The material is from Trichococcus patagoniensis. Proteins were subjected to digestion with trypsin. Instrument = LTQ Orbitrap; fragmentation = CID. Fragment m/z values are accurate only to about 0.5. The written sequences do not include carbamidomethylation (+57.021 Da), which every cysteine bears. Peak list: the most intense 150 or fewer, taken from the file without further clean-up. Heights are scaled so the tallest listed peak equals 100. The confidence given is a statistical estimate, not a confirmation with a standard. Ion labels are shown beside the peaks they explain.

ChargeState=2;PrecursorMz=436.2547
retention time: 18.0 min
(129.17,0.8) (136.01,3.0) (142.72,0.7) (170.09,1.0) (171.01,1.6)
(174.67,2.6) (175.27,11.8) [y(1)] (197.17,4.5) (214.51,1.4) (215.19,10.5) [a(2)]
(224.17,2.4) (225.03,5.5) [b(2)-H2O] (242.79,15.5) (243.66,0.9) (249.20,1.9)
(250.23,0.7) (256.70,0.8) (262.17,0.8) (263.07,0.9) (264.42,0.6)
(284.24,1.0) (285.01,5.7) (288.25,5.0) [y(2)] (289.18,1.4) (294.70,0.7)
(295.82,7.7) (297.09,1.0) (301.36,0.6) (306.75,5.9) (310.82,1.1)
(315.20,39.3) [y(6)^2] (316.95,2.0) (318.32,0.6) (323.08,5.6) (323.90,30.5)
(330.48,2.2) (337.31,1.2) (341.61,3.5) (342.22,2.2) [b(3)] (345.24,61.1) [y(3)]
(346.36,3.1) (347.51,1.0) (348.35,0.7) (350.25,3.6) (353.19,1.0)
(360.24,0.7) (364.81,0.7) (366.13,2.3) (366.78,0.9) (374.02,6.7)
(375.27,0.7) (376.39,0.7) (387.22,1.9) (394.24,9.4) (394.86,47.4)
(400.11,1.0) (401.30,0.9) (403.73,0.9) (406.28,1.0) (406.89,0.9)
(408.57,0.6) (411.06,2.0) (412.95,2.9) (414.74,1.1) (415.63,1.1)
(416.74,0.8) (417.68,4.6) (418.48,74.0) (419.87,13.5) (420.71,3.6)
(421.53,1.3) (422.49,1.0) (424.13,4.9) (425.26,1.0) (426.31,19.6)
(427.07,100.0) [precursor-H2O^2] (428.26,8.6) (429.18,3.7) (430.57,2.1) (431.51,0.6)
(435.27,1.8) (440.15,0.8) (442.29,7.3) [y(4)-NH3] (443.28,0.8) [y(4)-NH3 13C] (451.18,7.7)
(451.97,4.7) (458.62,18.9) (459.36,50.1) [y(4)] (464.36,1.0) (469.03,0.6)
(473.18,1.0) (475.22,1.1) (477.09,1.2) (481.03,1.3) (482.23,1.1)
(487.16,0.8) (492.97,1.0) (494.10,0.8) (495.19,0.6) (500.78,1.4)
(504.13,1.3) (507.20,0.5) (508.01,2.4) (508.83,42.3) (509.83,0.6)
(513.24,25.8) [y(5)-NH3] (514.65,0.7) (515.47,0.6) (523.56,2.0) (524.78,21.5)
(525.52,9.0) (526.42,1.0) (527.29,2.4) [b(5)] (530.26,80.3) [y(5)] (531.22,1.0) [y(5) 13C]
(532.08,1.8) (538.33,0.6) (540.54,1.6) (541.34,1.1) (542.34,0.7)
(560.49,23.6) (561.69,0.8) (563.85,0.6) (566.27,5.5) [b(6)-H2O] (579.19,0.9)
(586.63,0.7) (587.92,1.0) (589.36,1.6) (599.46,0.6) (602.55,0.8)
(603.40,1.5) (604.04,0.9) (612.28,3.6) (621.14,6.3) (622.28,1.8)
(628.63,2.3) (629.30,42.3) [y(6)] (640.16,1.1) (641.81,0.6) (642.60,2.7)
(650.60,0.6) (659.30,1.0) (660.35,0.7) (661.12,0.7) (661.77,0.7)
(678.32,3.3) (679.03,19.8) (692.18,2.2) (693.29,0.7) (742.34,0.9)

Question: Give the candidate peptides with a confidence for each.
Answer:
1) EIVANGLR: 0.99

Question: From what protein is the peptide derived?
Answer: Carbamoyl-phosphate synthase large subunit (C8U37_11389, A0A2T5IIM5), residues 190 to 197 (not unique: other genes encoding it, 1).

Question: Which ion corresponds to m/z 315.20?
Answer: Identity of m/z 315.20: y(6)^2 - the last 6 residues (VANGLR), charge 2+.